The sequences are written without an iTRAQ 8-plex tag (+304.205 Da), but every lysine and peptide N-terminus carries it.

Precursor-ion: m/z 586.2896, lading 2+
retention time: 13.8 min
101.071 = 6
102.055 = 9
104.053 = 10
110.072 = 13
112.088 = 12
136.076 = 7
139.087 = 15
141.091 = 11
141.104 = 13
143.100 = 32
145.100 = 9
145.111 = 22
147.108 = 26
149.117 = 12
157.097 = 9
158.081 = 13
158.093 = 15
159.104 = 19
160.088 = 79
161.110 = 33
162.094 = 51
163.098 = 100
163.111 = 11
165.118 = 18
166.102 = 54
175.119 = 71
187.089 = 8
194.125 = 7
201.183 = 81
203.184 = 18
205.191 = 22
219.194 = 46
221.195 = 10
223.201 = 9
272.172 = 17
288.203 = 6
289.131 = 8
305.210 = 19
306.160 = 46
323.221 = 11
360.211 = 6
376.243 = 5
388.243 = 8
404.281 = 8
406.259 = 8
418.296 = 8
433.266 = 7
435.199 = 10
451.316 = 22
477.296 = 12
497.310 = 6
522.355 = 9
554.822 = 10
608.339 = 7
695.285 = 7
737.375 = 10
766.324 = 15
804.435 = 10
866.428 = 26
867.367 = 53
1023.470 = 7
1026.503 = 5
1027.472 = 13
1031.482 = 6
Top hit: TAMEEMR
Confidence: 99%
PTMs: only the fixed ones; Theoretical neutral mass: 1170.5680 Da; Explained intensity: 23%; Backbone bonds with an ion: 6 of 6; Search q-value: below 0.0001; Measured neutral mass: 1170.565 Da; Order not fixed by the main ion series: none
Annotation: 175.119 y(1), 306.160 y(2), 435.199 y(3), 695.285 y(5), 766.324 y(6), 406.259 b(1), 477.296 b(2), 608.339 b(3), 737.375 b(4), 866.428 b(5), 158.093 y(1)-NH3, 289.131 y(2)-NH3, 102.055 immonium E, 104.053 immonium M, 112.088 immonium R-NH3, 305.210 whole tag

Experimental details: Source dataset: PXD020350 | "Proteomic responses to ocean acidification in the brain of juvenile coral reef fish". The origin of the sample is Acanthochromis polyacanthus. Conditions of this sample: material: whole brain; time: juvenile, 5 weeks old; extract: protein, tryptic peptides, SCX fractionated; mixed channels: control and elevated CO2 (short-term, long-term, inter-generational) for sensitive and tolerant parental phenotypes. The sample was digested using trypsin. Mass spectrometer: Q Exactive HF.